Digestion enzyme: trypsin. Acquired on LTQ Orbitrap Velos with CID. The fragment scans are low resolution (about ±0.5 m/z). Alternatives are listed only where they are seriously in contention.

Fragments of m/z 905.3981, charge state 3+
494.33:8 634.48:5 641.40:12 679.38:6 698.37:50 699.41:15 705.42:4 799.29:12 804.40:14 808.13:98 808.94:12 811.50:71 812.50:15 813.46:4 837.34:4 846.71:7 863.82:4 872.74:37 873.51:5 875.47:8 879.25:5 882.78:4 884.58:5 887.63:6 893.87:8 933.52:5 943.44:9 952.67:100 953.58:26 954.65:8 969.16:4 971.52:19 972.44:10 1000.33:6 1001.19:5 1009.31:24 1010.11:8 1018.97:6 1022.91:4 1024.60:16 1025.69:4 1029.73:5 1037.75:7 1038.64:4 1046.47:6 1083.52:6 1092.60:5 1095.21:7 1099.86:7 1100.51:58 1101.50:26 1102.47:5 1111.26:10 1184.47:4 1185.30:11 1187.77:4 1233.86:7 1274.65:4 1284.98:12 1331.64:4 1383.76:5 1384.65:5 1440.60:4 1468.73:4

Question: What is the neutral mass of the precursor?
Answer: Neutral mass = 3 × (m/z − 1.00728) = 2713.172 Da.

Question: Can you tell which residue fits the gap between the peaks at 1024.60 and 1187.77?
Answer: The peaks are 163.17 apart, matching tyrosine (Y) with residue mass 163.06.

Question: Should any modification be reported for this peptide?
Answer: Yes, the peptide carries oxidation on M20.

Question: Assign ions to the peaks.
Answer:
494.33 y4
641.40 y5
698.37 y6
811.50 y7
1024.60 y9
1187.77 y10
1274.65 y11
1331.64 y12
808.13 y14++
872.74 y15++
679.38 b6
971.52 b8
1100.51 b9
1383.76 b11
1440.60 b12
952.67 b16++
1009.31 b17++
1111.26 b19++
1284.98 b22++
943.44 a8 or b16-H2O++
699.41 y6 isotope
812.50 y7 isotope
972.44 b8 isotope
1025.69 y9 isotope
1101.50 b9 isotope
1384.65 b11 isotope

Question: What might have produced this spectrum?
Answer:
* VMADDFEYEPWGSYNVIGFM[+15.9949]AEK, 99%